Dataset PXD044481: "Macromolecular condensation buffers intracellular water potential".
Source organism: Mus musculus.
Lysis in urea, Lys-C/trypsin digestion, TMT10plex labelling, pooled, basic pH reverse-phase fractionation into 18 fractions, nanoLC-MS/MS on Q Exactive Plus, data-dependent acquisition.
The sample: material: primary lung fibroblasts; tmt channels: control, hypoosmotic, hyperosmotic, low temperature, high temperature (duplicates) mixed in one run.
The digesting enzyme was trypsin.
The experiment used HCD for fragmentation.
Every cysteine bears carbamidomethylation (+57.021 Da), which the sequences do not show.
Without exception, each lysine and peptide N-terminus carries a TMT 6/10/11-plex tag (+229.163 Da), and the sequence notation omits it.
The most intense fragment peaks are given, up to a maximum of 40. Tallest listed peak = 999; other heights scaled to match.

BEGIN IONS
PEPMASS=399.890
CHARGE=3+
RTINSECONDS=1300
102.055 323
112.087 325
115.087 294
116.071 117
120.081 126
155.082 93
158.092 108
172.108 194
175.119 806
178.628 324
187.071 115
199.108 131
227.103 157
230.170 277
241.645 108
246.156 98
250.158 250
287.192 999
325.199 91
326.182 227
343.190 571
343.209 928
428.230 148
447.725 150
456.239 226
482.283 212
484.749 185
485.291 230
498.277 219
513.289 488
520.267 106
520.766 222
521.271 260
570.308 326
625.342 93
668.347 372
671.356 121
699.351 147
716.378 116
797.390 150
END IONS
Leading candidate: GPEGERPAR (confident)
PTMs: only the fixed ones
Elemental formula: C47[13C]4H85N16[15N]O16
Matched intensity: 79%
Order taken from the database: P2-E3
Peaks accounted for: 175.119: y(1), 246.156: y(2), 343.209: y(3), 172.108: y(3)++, 250.158: y(4)++, 343.190: y(6)++, 456.239: y(8)++, 287.192: b(1), 513.289: b(3), 570.308: b(4), 699.351: b(5), 428.230: b(6)++, 158.092: y(1)-NH3, 325.199: y(3)-H2O, 326.182: y(3)-NH3, 482.283: y(4)-NH3, 241.645: y(4)-NH3++, 668.347: y(6)-NH3, 797.390: y(7)-NH3, 447.725: y(8)-NH3++, 485.291: a(3), 671.356: a(5), 187.071: int EG, 199.108: int PE-CO, 227.103: int PE, 102.055: E immonium, 112.087: R-NH3 immonium, 230.170: tag ion